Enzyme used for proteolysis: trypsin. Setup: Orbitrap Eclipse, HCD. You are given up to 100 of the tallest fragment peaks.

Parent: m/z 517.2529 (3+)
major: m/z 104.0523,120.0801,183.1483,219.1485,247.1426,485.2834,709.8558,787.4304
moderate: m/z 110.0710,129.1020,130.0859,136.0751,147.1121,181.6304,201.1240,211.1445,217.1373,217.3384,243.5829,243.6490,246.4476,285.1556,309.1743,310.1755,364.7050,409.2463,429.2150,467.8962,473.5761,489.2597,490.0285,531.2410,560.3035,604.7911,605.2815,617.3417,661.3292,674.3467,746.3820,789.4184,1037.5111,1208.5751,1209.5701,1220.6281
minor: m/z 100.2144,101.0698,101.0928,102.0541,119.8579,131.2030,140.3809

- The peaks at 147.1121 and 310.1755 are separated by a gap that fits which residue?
  The residue matching the gap of 163.0634 is tyrosine (Y), residue mass 163.0633.

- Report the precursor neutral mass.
  Neutral mass: 1548.737 Da; formula: (m/z − 1.00728) × 3.

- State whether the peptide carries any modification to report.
  No modifications to list.

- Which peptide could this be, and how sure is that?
  MPLGNYQEAHVYK
Reliability: very high, 99%

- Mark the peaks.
  imm(M) at 104.0523, y12^2 at 709.8558, imm(Y) at 136.0751, y2 at 310.1755, y12^3 at 473.5761, y11^2 at 661.3292, y6 at 746.3820, y10^2 at 604.7911, y5 at 617.3417, imm(H) at 110.0710, internal LGN at 285.1556, y8 at 1037.5111, y1 at 147.1121, y10 M+1 at 1209.5701, y10 at 1208.5751, y5^2 at 309.1743, y1-NH3 at 130.0859, y1-H2O at 129.1020, y3 at 409.2463, y7-NH3^2 at 429.2150, imm(Q) at 101.0698, imm(E) at 102.0541